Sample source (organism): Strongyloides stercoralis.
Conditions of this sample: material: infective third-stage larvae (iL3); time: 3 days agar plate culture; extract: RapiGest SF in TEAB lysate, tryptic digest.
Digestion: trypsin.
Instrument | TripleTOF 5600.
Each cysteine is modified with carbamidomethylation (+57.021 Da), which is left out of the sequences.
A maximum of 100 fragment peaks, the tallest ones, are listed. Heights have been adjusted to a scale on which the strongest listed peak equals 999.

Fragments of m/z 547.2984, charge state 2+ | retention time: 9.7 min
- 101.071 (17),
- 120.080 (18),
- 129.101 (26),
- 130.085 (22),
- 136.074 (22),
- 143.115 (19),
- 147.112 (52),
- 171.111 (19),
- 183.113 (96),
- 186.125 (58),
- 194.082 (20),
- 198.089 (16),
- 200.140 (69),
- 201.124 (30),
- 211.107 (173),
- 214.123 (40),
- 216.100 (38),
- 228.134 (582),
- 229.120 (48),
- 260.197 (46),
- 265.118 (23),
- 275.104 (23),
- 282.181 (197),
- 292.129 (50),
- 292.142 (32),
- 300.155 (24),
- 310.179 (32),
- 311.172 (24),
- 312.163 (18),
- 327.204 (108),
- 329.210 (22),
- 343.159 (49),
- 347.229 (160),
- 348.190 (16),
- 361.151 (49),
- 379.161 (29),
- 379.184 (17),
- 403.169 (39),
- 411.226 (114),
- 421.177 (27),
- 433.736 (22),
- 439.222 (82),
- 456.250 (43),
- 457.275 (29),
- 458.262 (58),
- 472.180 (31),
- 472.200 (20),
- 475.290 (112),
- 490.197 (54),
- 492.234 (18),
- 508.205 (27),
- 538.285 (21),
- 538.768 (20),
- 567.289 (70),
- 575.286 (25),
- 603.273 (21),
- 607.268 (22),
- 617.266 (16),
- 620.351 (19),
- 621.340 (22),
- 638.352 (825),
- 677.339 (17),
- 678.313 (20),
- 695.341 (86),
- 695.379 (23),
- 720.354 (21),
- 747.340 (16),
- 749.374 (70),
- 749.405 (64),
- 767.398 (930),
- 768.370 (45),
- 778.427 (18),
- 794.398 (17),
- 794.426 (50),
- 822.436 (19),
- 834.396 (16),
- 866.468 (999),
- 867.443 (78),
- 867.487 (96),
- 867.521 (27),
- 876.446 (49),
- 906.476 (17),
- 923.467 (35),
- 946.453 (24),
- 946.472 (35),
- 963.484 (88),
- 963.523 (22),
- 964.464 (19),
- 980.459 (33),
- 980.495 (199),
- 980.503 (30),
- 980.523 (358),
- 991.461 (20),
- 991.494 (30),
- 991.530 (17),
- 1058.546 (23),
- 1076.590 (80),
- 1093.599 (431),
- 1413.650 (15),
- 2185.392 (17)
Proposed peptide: LNVEYQSLK (99%)
Chemical formula: C49H80N12O16 | Calculated mass: 1092.5815 Da | Mass error: +0.7 ppm | Explained intensity: 68% | Taxon: Strongyloides stercoralis | Order not shown by the fragments: none
Annotation: [(101.07, "immonium Q"), (129.10, "y1-H2O"), (130.09, "y1-NH3"), (136.07, "immonium Y"), (147.11, "y1"), (183.11, "int(SL-H2O)"), (198.09, "int(QS-H2O)"), (200.14, "a2"), (201.12, "int(SL)"), (211.11, "b2-NH3"), (216.10, "int(QS)"), (228.13, "b2"), (229.12, "int(VE)"), (260.20, "y2"), (292.13, "int(YQ)"), (310.18, "b3-NH3"), (311.17, "y5-NH3 2+"), (327.20, "b3"), (343.16, "int(NVE)"), (347.23, "y3"), (361.15, "int(YQS-H2O)"), (379.16, "int(YQS)"), (433.74, "y7 2+"), (439.22, "b4-NH3"), (456.25, "b4"), (457.28, "y4-H2O"), (458.26, "y4-NH3"), (475.29, "y4"), (508.21, "int(EYQS)"), (538.29, "precursor-H2O 2+"), (620.35, "y5-H2O"), (638.35, "y5"), (749.37, "y6-H2O"), (767.40, "y6"), (834.40, "b7"), (866.47, "y7"), (963.48, "y8-NH3"), (980.50, "y8"), (1093.60, "precursor")]